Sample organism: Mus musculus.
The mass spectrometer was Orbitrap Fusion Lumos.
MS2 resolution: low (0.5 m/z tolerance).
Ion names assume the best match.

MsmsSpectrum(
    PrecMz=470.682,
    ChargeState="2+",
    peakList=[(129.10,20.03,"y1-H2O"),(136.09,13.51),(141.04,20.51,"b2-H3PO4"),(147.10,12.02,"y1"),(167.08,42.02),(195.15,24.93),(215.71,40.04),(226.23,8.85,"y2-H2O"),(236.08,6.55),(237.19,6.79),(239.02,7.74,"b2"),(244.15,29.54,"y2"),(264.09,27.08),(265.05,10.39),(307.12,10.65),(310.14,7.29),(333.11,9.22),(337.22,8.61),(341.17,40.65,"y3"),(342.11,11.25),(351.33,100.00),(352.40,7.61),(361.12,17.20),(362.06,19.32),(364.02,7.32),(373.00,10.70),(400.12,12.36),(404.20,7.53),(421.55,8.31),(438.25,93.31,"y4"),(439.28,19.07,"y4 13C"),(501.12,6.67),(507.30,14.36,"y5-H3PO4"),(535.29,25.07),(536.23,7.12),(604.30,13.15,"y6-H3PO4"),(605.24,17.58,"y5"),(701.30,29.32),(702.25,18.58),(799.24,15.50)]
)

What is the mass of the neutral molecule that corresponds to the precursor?
Neutral mass: 939.349 Da; formula: (m/z − 1.00728) × 2.

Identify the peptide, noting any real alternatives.
AS[Phospho]PS[Phospho]PPPK
Confidence: 0.99
Other contenders: none